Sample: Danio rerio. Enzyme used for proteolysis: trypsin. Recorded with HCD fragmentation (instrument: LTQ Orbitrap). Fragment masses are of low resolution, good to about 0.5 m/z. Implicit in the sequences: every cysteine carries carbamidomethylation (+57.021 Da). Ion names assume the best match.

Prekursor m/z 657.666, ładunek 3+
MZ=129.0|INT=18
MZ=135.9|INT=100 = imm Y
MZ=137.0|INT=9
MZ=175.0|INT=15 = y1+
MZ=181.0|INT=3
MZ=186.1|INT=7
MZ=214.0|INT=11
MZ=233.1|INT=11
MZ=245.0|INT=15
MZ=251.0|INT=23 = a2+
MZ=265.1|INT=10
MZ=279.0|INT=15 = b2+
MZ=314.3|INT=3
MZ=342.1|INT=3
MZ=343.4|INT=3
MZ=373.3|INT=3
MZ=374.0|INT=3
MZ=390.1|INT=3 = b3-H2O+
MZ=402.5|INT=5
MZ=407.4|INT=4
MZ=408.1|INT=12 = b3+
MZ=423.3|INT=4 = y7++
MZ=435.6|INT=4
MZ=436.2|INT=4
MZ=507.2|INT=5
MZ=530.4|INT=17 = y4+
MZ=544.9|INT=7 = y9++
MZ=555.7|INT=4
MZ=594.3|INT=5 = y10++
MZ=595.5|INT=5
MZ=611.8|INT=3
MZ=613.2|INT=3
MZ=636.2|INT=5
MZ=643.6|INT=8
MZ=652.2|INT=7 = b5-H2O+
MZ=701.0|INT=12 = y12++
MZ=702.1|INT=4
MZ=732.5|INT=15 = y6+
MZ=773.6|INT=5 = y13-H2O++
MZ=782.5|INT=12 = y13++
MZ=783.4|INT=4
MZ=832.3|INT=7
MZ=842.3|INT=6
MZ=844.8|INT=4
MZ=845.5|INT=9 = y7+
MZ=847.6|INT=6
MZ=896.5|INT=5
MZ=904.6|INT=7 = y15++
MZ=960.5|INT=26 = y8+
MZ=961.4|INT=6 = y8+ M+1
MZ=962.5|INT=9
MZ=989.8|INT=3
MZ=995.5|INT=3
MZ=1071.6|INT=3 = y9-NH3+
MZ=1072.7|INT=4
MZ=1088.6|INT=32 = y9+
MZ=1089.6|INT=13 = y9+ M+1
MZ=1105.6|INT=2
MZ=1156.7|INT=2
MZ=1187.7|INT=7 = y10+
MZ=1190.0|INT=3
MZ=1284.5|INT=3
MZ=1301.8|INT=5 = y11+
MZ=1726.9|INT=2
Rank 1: YDEYVNVKDLSDKINR - 0.99
Calculated mass: 1969.9745 Da | Explained intensity: 62% | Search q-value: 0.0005 | Protein match: Programmed cell death 6-interacting protein (pdcd6ip, A0A8M2B6D5) | Protein's organism: Danio rerio | Order not shown by the fragments: S11-D12, K13-N15